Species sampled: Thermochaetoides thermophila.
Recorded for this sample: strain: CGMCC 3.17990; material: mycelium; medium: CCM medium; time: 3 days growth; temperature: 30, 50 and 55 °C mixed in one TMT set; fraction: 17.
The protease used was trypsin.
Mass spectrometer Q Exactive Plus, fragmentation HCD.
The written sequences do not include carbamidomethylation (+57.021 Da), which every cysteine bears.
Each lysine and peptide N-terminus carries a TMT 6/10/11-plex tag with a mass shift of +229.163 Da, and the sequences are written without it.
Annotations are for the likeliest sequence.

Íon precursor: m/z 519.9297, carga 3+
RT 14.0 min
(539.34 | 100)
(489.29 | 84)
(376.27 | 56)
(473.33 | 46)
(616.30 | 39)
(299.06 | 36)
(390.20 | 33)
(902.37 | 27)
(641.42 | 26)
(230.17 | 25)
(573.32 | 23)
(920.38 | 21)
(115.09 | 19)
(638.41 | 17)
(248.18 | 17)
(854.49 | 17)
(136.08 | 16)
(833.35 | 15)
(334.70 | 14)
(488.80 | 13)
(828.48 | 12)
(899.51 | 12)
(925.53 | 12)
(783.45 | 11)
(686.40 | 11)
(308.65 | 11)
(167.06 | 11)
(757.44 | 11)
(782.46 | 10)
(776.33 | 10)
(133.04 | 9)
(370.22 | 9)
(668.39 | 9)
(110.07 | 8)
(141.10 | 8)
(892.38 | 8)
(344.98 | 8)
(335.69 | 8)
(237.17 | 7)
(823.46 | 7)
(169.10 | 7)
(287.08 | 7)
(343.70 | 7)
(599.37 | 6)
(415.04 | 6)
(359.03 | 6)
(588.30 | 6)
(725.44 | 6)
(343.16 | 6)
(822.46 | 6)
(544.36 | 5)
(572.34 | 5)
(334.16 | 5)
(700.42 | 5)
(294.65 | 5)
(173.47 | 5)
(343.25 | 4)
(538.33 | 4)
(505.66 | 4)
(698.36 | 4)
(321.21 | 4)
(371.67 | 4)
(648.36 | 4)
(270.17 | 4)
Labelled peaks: imm(C(cam)) 133.04 | imm(Y) 136.08 | tag ion 230.17 | y2(2+) 270.17 | y1 376.27 | b1 390.20 | y2 539.34 | a3 588.30 | b3 616.30 | y3 638.41 | y4 725.44 | b4 776.33 | y5 782.46 | b5 833.35 | a6 892.38 | b6-18 902.37 | b6 920.38
Match: CPECGSVYK
Certainty: 99%
PTMs: only the fixed ones | Formula: C61[13C]8H110N14[15N]2O20S2 | Calculated mass: 1556.7733 Da | Backbone bonds with an ion: 7 of 8 | Source protein: Cytochrome c oxidase subunit 4, mitochondrial (CTHT_0072400, G0SFW7) | Measured neutral mass: 1556.767 Da